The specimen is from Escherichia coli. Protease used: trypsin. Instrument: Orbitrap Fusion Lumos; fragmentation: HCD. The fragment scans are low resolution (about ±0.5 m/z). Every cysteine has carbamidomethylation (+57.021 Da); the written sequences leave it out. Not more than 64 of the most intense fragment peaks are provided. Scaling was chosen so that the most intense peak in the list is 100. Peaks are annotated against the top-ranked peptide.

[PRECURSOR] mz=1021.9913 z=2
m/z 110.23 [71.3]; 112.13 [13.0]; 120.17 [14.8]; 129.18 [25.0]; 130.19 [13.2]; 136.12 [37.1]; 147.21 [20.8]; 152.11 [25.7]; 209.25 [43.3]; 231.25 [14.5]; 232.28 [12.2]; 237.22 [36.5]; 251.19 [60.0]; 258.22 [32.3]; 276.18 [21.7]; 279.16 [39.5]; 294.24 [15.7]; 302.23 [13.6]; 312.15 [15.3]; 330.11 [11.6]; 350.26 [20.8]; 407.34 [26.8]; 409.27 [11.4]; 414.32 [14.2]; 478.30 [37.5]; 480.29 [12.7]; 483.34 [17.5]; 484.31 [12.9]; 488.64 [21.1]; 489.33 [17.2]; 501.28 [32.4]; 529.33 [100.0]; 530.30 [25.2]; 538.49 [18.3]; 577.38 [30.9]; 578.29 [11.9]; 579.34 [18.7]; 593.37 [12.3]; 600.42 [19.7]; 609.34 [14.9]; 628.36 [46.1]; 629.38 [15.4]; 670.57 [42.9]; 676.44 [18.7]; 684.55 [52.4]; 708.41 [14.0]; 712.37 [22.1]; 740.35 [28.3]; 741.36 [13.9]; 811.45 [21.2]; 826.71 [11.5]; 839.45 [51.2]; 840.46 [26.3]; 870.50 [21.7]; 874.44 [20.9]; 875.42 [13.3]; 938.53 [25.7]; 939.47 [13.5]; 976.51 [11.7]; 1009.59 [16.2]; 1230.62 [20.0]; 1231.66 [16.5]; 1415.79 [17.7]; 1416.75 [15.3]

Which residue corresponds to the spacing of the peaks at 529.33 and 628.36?
The match is valine (V): gap 99.03, residue mass 99.07.

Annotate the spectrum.
y1 +K (147.21) | y2 +E (276.18) | y3 +M (407.34) | y4 +A (478.30) | y5 +V (577.38) | y6 +V (676.44) | y8 +GH (870.50) | y13 (1415.79) | y13 2+ (708.41) | y15 2+ +HV (826.71) | b2 +DY (279.16) | b4 +IH (529.33) | b5 +V (628.36) | b7 +MD (874.44) | b11 (1230.62) | b12 2+ +H (684.55) | y1-H2O (129.18) | y2-H2O (258.22) | a2 (251.19) | a4 (501.28) | a5 (600.42) | imm. H (110.23) | imm. Y (136.12) | b4 13C (530.30) | y5 13C (578.29) | b5 13C (629.38) | b7 13C (875.42) | b11 13C (1231.66) | y13 13C (1416.75)

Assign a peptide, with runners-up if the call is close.
  DYIHVMDLADGHVVAMEK, 99%

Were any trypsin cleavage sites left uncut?
There are none.

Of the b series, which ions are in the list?
b2, b4, b5, b7, b11 and b12.

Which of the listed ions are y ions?
y1, y2, y3, y4, y5, y6, y8, y13 and y15.